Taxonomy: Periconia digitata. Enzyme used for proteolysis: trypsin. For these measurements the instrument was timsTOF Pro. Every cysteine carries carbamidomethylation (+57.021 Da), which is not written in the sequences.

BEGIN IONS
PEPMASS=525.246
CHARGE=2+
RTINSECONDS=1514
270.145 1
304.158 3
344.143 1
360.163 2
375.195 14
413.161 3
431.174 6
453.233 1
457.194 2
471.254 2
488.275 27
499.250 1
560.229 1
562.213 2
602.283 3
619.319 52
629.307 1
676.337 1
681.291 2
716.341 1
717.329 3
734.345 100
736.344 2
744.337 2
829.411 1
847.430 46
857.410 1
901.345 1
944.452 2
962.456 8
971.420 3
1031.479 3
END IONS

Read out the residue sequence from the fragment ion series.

With m/z 525.246 and charge 2+, the precursor has a neutral mass of 1048.477 Da.

y ladder, read from the C-terminal end, beginning with water plus a proton (19.018):
y2 304.158: +285.140 = a gap that may be E + R, or V + W (this step gives no order)
y3 375.195: +71.037 = A
y4 488.275: +113.080 = L/I
y5 619.319: +131.044 = M
y6 734.345: +115.026 = D
y7 847.430: +113.085 = L/I
y8 962.456: +115.026 = D
Interval from the last y ion to the full peptide (MH+): 87.03 = S

b ions: N-terminus first, starting mass one proton (1.007):
b ion 431.174: +430.167 = a gap, left open
b ion 562.213: +131.039 = M

Putting the steps together: SDLDMLA[gap 285.140]. This is not a full sequence. Read L as L or I.

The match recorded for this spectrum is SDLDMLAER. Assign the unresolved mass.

285.140 = ER (calculated 285.144)
The peptide's calculated mass is 1048.486 Da.

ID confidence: very high, 99%
Marked peaks: y2 304.158, int. DLD 344.143, y3 375.195, b4-18 413.161, b4 431.174, y4-17 471.254, y4 488.275, b5 562.213, y5-17 602.283, y5 619.319, y6-18 716.341, y6-17 717.329, y6 734.345, y7-18 829.411, y7 847.430, y8-18 944.452, y8 962.456